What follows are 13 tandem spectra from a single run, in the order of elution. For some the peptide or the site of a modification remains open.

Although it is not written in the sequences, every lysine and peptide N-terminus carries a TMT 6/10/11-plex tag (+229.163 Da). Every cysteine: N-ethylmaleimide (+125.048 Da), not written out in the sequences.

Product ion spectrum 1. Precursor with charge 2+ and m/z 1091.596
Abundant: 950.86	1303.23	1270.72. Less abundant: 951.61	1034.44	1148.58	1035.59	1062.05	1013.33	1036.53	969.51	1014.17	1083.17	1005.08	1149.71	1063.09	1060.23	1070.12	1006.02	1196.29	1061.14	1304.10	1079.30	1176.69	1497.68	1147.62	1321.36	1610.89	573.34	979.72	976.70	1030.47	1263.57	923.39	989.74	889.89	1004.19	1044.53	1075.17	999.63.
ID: LTELSMQDEELMKR picked at isotope +1
Assignment confidence: weak
Annotation: 1034.44 y6; 1147.62 b8; 573.34 b3; 1004.19 b13++

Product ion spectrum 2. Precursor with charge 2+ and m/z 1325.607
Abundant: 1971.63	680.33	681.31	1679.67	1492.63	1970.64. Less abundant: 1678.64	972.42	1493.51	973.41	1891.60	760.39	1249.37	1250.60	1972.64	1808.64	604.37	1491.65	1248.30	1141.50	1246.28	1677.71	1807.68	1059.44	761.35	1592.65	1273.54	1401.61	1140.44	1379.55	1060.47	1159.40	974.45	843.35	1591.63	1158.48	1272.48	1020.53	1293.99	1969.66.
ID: TYADYESVNECMEGVCK picked at isotope +1
Assignment confidence: very strong
Mods: only the fixed ones; Elemental formula: C108[13C]8H175N23[15N]2O39S3; Share of listed intensity explained: 35%; From protein: Enhancer of rudimentary homolog (Erh, P84089); Species: Mus musculus
Annotation: 680.33 b4; 972.42 b6; 973.41 b6 M+1; 760.39 y4; 604.37 y2; 1491.65 y9; 1677.71 y11; 1059.44 b7; 761.35 y4 M+1; 1401.61 b10; 1140.44 b8-H2O; 1060.47 b7 M+1; 843.35 b5; 1158.48 b8; 1272.48 b9; 1020.53 y6

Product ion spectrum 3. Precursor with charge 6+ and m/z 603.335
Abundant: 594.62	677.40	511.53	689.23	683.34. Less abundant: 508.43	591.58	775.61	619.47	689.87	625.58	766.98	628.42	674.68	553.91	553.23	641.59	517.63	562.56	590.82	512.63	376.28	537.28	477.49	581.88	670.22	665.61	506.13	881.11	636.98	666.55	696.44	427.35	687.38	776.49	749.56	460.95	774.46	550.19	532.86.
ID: ICDFSNASKPQTIQESTGGIVEVLHK picked at isotope +1
Assignment confidence: moderate
Annotation: 689.23 y17+++; 775.61 b9++; 641.59 y10++; 562.56 y8++; 376.28 y1; 477.49 y6++

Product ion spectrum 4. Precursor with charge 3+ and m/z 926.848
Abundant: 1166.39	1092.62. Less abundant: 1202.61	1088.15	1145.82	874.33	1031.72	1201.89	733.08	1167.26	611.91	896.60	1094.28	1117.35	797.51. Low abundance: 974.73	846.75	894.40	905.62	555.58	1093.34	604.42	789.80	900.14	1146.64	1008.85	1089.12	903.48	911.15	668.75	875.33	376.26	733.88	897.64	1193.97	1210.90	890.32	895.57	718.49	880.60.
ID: N[Deamidated]GGHEADAQILELNQQLLDLK
Assignment confidence: moderate
Other possibilities: NGGHEADAQ[Deamidated]ILELNQQLLDLK, very weak; NGGHEADAQILELN[Deamidated]QQLLDLK, very weak
Positional isomers that this scan does not fully resolve.
From protein: Microtubule-associated protein RP/EB family member 3 (Mapre3, Q6PER3); Species: Mus musculus
Annotation, taking the likeliest candidate: 1202.61 b20++; 1088.15 b18++; 1145.82 b19++; 1031.72 b17++; 974.73 b16++; 846.75 b14++; 894.40 b7-NH3; 1093.34 b9-NH3; 604.42 y3; 789.80 b13++; 911.15 b15++; 668.75 b11++; 376.26 y1; 895.57 b7-NH3 M+1

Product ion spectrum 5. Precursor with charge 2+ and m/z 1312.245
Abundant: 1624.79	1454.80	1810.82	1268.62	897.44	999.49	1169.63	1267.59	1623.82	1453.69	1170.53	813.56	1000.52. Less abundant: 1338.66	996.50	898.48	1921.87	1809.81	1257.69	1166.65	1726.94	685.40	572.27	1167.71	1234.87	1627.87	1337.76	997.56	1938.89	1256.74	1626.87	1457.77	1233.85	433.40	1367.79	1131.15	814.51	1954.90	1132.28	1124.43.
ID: AVATLQGEGLSVTGIVCHVGK picked at isotope +1
Assignment confidence: strong
Other possibilities: AVATLQ[Deamidated]GEGLSVTGIVCHVGK, very weak
Either deamidation, or the instrument picked a heavier isotope.
Mods: only the fixed ones; Elemental formula: C110[13C]8H198N28[15N]2O34S; Share of listed intensity explained: 59%; From protein: Dehydrogenase/reductase SDR family member 4 (Dhrs4, Q99LB2); Species: Mus musculus
Annotation, taking the likeliest candidate: 897.44 y5; 999.49 b8; 1169.63 b10; 1267.59 y9; 1623.82 y13; 1453.69 y11; 1170.53 b10 M+1; 813.56 b6; 1000.52 b8 M+1; 1338.66 b12-NH3; 996.50 y6; 898.48 y5 M+1; 1809.81 y15; 1166.65 y8; 685.40 b5; 572.27 b4; 1167.71 y8 M+1; 1627.87 b15 M+1; 997.56 y6 M+1; 1256.74 b11; 1626.87 b15; 433.40 y2; 814.51 b6 M+1; 1124.43 b20++

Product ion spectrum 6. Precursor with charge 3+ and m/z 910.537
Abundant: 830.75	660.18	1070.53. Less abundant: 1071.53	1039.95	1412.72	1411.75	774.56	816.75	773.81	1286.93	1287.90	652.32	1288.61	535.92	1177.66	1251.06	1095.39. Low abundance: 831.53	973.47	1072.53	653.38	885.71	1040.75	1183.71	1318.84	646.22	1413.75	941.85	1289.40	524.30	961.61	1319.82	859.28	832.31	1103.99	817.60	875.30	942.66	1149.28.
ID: FFQPVLKPMLPPD[Dehydrated]AFQGK
Assignment confidence: moderate
Annotation: 830.75 b10++; 660.18 b7++; 1070.53 y8; 1071.53 y8 M+1; 1039.95 y15++; 1412.72 y11 M+1; 1411.75 y11; 773.81 b9++; 652.32 b3; 535.92 y8++; 1177.66 b17++ or y17++; 973.47 y7; 653.38 b3 M+1; 1183.71 y9; 1318.84 b7; 524.30 b2; 961.61 b6; 1319.82 b7 M+1; 1149.28 b16++

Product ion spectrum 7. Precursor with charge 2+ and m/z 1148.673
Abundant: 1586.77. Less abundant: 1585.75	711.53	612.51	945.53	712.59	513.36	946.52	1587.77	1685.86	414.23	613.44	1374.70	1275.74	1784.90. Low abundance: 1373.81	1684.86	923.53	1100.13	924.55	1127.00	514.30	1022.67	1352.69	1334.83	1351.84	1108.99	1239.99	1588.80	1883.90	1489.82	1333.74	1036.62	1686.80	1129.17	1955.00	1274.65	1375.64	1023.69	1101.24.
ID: IAVVVPDVESLPSWAQK
Assignment confidence: strong
Mods: only the fixed ones; Elemental formula: C101[13C]8H176N22[15N]2O29; Share of listed intensity explained: 51%; From protein: Long-chain-fatty-acid--CoA ligase 1 (Acsl1, P41216); Species: Mus musculus; Specificity: one end was not made by the enzyme
Annotation: 1585.75 y12; 711.53 b5; 612.51 b4; 945.53 y6; 513.36 b3; 946.52 y6 M+1; 414.23 b2; 613.44 b4 M+1; 1373.81 y10; 1684.86 y13; 923.53 b7; 514.30 b3 M+1; 1022.67 b8; 1352.69 b11 M+1; 1334.83 b11-NH3; 1351.84 b11; 1333.74 b11-H2O; 1274.65 y9; 1023.69 b8 M+1

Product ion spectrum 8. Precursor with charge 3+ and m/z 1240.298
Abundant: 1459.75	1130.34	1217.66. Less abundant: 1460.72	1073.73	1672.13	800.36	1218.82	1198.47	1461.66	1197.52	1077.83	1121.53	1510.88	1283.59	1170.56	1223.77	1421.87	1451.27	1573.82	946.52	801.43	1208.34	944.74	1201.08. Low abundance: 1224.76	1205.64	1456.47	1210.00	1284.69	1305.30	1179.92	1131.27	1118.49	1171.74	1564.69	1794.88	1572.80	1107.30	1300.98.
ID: ETPQDWALLHSGPPEEELPLMTANCLDK picked at isotope +1
Assignment confidence: strong
Mods: only the fixed ones; Elemental formula: C159[13C]8H259N37[15N]2O52S2; Share of listed intensity explained: 67%; From protein: Speckle targeted PIP5K1A-regulated poly(A) polymerase (Tut1, Q8R3F9); Species: Mus musculus
Annotation: 1459.75 y10; 1130.34 b18++; 1217.66 y19++; 1460.72 y10 M+1; 1073.73 b17++; 1672.13 b27++ or y27-NH3++; 800.36 b5; 1077.83 y16++; 1121.53 b18-NH3++ or b18-H2O++; 1283.59 b9; 1170.56 b8; 946.52 y5; 801.43 b5 M+1; 944.74 b15++; 1284.69 b9 M+1; 1118.49 y7; 1171.74 b8 M+1; 1564.69 b12; 1572.80 y11; 1300.98 b21++

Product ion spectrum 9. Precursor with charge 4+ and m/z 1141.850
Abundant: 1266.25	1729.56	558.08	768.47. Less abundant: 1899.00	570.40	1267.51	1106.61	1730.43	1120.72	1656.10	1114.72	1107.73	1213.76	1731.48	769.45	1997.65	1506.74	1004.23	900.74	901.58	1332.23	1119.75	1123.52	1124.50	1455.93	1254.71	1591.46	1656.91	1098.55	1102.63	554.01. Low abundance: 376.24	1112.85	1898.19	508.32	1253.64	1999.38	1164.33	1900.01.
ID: KAEEVVPPAMYQFSQYVCQQTGLEM[Oxidation]PQLPTPPK picked at isotope +1
Assignment confidence: strong
Mods: oxidation on M25; Elemental formula: C198[13C]12H327N44[15N]3O59S3; Share of listed intensity explained: 50%; From protein: MICOS complex subunit MIC13 (Micos13, Q8R404); Species: Mus musculus
Annotation: 1729.56 b25++; 558.08 b6++; 768.47 y5; 570.40 y3; 1106.61 y8; 1656.10 b24++; 1114.72 b6; 1107.73 y8 M+1; 1213.76 b17++; 1997.65 b30++; 1506.74 b21++; 1455.93 b20++; 1591.46 b23++; 554.01 y8++; 376.24 y1; 508.32 b5++; 1253.64 y9; 1164.33 b16++

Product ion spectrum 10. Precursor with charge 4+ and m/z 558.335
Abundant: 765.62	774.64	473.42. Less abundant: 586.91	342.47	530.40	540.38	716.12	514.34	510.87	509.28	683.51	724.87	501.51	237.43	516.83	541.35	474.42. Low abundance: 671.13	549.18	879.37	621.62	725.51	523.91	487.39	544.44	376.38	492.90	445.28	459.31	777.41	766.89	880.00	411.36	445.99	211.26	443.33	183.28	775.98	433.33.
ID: LFGMVLGS[Dehydrated]APYTVPLPK
Assignment confidence: very weak
Annotation: 765.62 b13-H2O++ or y5-NH3; 774.64 b13++; 473.42 y2; 342.47 y4++; 716.12 b12-H2O++; 509.28 b8++; 683.51 y4; 724.87 b12++; 237.43 y2++; 474.42 y2 M+1; 671.13 y11++; 523.91 y7++; 544.44 b9++; 376.38 y1

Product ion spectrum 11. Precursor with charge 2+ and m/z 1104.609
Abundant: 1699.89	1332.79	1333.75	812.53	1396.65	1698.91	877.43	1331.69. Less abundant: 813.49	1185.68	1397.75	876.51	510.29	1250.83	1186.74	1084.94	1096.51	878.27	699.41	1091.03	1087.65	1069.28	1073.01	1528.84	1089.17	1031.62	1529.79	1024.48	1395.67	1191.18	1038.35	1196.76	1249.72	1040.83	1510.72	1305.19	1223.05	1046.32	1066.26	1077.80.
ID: IINELPQ[Deamidated]FFPVGLPQHE
Assignment confidence: moderate
Annotation: 1332.79 b9; 1333.75 b9 M+1; 812.53 b5; 1396.65 y12; 1698.91 b13; 877.43 y15++; 1185.68 b8; 1397.75 y12 M+1; 876.51 y8; 510.29 y4; 1186.74 b8 M+1; 1096.51 parent-NH3++; 699.41 b4; 1528.84 b11; 1529.79 b11 M+1

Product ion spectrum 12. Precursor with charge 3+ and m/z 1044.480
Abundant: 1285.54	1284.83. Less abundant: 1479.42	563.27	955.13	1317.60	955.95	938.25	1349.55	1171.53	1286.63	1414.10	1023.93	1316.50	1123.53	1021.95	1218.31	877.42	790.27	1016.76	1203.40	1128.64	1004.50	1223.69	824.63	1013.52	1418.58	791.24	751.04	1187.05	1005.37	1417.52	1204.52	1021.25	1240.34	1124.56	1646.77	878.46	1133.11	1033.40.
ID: EAQNTCAMLTTFNEVDMSNIQEMR picked at isotope +1
Assignment confidence: very weak
Other possibilities: EAQN[Deamidated]TCAMLTTFNEVDMSNIQEMR, very weak; EAQ[Deamidated]NTCAMLTTFNEVDMSNIQEMR, very weak; EAQNTCAMLTTFNEVDMSN[Deamidated]IQEMR, very weak
Annotation, taking the likeliest candidate: 1284.83 b20++; 563.27 y4; 955.13 b14++; 1316.50 b9; 1123.53 y9; 877.42 y7; 790.27 y6; 1203.40 b8; 1004.50 b15++; 824.63 b12-H2O++; 1418.58 b10 M+1; 1417.52 b10; 1204.52 b8 M+1; 1124.56 y9 M+1; 878.46 y7 M+1

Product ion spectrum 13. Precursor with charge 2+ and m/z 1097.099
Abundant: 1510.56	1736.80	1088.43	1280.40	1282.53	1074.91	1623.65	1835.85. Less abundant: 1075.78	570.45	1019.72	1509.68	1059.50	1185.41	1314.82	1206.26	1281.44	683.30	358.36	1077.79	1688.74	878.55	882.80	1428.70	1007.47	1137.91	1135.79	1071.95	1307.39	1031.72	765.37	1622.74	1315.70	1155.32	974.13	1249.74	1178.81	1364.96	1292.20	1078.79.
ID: QVLLCFQQ[Deamidated]LMEEK
Assignment confidence: strong
Mods: deamidation on Q8; Elemental formula: C93[13C]8H163N19[15N]2O28S2; Share of listed intensity explained: 33%; From protein: Thymidylate kinase (Dtymk, P97930); Species: Mus musculus
Annotation: 1510.56 y9; 1736.80 y11; 1282.53 y8; 1623.65 y10; 1835.85 y12; 683.30 b4; 1688.74 b11; 878.55 y5; 1428.70 b9; 1007.47 y6; 765.37 y4

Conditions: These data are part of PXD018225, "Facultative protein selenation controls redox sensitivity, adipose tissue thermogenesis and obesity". Sample from Mus musculus. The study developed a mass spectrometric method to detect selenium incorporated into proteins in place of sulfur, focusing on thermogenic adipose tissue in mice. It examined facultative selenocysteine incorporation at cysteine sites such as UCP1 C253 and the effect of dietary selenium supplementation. The digest was prepared with trypsin. MS2 spectra: CID, acquired on LTQ Orbitrap Velos. Fragment masses are of low resolution, good to about 0.5 m/z.